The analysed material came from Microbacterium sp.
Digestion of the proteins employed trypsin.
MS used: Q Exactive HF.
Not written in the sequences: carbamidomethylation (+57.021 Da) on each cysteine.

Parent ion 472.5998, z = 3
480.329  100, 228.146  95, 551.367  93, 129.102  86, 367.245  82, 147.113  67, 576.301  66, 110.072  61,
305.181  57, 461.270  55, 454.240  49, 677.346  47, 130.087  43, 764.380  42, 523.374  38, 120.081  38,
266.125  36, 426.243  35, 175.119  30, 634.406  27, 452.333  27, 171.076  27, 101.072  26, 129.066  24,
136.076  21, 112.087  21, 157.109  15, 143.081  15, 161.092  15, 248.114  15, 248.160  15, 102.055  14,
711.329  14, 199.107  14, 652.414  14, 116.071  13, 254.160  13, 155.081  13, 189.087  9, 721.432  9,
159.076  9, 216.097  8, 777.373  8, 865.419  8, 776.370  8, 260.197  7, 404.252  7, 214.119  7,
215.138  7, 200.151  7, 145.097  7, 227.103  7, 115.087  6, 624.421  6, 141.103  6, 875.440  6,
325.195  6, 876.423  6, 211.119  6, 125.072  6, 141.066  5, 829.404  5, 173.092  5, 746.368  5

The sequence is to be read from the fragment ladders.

Since the precursor at m/z 472.5998 has charge 3+, its neutral mass is 1414.778 Da.

y ions, from the C-terminus, starting at water plus a proton (19.018):
y1 147.113: +128.095 = K
y2 248.160: +101.047 = T
y3 305.181: +57.021 = G
y4 404.252: +99.071 = V
y5 461.270: +57.018 = G
y6 576.301: +115.031 = D
y7 677.346: +101.045 = T
y8 764.380: +87.034 = S
y9 865.419: +101.039 = T
The whole peptide (MH+) lies 550.37 above the last y ion, matching a gap of unknown composition

b ions in order from the N-terminus, measured from a proton (1.007):
b2 254.160: +253.153 = maybe P + R; order not shown
b3 367.245: +113.085 = L/I
b4 480.329: +113.084 = L/I
b5 551.367: +71.038 = A
b6 652.414: +101.047 = T

That gives <gap 253.153>LLATSTDGVGTK; these steps do not settle the rest. Leu and Ile weigh the same, so both are written L.

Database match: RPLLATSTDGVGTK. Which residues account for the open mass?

253.153 Da is RP, whose residues add up to 253.154.
Calculated mass 1414.778 Da; observed 1414.778 Da.

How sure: high
Annotation: Imm-R-NH3 (112.09), y2-NH3^2+ (116.07), y1-H2O (129.10), y1-NH3 (130.09), int(GT-H2O) (141.07), int(AT-CO) (145.10), y1 (147.11), int(AT-H2O) (155.08), int(GT) (159.08), int(TS-CO) (161.09), int(TS-H2O) (171.08), int(AT) (173.09), b3-H2O^2+ (175.12), int(TS) (189.09), int(GVG) (214.12), y2 (248.16), b2 (254.16), y3 (305.18), b3 (367.25), y4 (404.25), a4 (452.33), y5 (461.27), b4 (480.33), a5 (523.37), b5 (551.37), y6 (576.30), a6 (624.42), b6-H2O (634.41), b6 (652.41), y7 (677.35), b7-H2O (721.43), y8-H2O (746.37), y8 (764.38), y9 (865.42)